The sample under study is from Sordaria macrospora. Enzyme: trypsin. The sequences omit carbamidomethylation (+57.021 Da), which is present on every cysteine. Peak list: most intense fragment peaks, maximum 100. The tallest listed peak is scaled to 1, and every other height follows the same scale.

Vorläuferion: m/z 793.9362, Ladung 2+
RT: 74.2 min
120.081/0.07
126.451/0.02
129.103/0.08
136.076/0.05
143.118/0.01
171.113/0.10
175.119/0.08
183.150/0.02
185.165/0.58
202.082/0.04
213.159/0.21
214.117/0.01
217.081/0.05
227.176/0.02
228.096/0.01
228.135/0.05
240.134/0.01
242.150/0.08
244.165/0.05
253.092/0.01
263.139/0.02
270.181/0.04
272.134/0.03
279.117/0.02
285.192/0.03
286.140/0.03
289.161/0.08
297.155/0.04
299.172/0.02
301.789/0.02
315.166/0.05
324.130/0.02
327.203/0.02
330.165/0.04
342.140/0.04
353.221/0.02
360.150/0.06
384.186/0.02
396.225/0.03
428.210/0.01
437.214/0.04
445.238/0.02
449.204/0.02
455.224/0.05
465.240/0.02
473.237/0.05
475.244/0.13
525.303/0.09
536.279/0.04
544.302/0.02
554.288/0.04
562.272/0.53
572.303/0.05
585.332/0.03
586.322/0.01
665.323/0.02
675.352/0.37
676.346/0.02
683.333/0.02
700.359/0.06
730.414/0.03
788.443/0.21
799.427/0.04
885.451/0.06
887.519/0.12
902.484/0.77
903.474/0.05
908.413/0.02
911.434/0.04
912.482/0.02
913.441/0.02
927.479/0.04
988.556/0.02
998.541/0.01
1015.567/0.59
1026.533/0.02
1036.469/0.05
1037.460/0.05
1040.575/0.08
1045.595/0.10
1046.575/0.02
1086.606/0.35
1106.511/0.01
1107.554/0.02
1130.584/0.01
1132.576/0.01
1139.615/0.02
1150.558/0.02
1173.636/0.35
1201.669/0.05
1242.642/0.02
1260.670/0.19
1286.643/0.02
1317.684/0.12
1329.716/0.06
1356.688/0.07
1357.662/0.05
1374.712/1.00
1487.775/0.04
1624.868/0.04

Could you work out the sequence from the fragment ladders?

From precursor m/z 793.9362 and charge 2+, the neutral mass comes to 1585.858 Da.

Start at 19.018 (water plus a proton) and follow the y series from the C-terminus:
y1 175.119: +156.101 = R
y2 289.161: +114.042 = N
y3 475.244: +186.083 = W
y4 562.272: +87.028 = S
y5 675.352: +113.080 = L/I
y6 788.443: +113.091 = L/I
y7 902.484: +114.041 = N
y8 1015.567: +113.083 = L/I
y9 1086.606: +71.039 = A
y10 1173.636: +87.030 = S
y11 1260.670: +87.034 = S
y12 1317.684: +57.014 = G
y13 1374.712: +57.028 = G
Between the last y ion and the whole peptide (MH+): 212.15 = possibly L/I + V (order not shown)

Starting from a proton (1.007), the b series reads from the N-terminus:
b2 213.159: +212.152 = possibly L/I + V (order not shown)
b3 270.181: +57.022 = G
b4 327.203: +57.022 = G
b ion 572.303: +245.100 = possibly M + N (order not shown)
b ion 799.427: +227.124 = possibly A + R, or L/I + N, or Q + V (order not shown)

Result: [212.152 Da]GGSSALNLLSWNR, incomplete where a mass is shown. Read L as L or I.

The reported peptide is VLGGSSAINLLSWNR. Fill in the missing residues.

212.152 = VL (calculated 212.152)
Whole peptide: calculated 1585.858 Da, measured 1585.858.

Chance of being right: 99%
Peak identities: 175.119 (y1); 289.161 (y2); 475.244 (y3); 562.272 (y4); 675.352 (y5); 788.443 (y6); 902.484 (y7); 1015.567 (y8); 1086.606 (y9); 1173.636 (y10); 1260.670 (y11); 1317.684 (y12); 1374.712 (y13); 213.159 (b2); 270.181 (b3); 327.203 (b4); 572.303 (b7); 799.427 (b9); 272.134 (y2-17); 885.451 (y7-17); 998.541 (y8-17); 1356.688 (y13-18); 396.225 (b5-18); 554.288 (b7-18); 185.165 (a2); 143.118 (internal LG-28); 171.113 (internal LG); 202.082 (internal GGS); 227.176 (internal LL); 228.135 (internal IN); 315.166 (internal LGGS)
Another precursor seems to contribute: NAIEHDDIQIVAVNDPFIEPK, 3+, precursor 793.07. Ions: 244.165 (y2); 299.172 (b3); 730.414 (y6); 908.413 (b8); 1036.469 (b9)